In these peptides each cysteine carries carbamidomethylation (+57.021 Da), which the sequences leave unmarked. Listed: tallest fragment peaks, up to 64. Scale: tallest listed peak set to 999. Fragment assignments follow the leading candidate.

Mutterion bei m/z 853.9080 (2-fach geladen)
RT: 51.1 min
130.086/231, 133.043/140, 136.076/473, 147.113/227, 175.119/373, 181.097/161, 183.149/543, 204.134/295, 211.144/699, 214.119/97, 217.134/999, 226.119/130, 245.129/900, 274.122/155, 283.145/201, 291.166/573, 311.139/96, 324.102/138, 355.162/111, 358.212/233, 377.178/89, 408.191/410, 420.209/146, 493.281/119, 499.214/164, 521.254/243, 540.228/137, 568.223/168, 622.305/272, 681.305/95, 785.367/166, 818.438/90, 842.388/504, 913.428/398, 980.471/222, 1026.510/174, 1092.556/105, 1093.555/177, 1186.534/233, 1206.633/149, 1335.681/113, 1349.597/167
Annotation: 130.086 = y1-NH3 | 133.043 = immonium C(cam) | 136.076 = immonium Y | 147.113 = y1 | 183.149 = a2 | 204.134 = y2 | 211.144 = b2 | 217.134 = internal PF-CO | 245.129 = internal PF | 274.122 = internal CL | 283.145 = internal FY-CO | 291.166 = y3 | 311.139 = internal FY | 324.102 = internal YC | 358.212 = b3 | 408.191 = internal PFY | 420.209 = y4 | 521.254 = y5 | 568.223 = internal PFYC | 622.305 = y6 | 681.305 = b5 | 785.367 = y7 | 842.388 = y8 | 913.428 = y9 | 1026.510 = y10 | 1186.534 = y11 | 1349.597 = y12
Suggested sequence: LPFYCLAGYTTESGK, probability 99%
Molecular formula: C78H115N17O24S
Monoisotopic mass: 1705.8022 Da
Share of listed intensity explained: 80%
Bonds covered: 13 of 14
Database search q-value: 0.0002
Protein match: Coagulation factor XIII B chain (F13B, A0A9L0S2P1)
Residues: 109-123
Taxon: Equus caballus

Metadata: The biological material was derived from Equus caballus. Sample details: material: synovial fluid; health: osteoarthritis; extract: ProteoMiner low-abundance protein enrichment, on-bead tryptic digest. The protease here was trypsin. Instrument for these spectra: Q Exactive.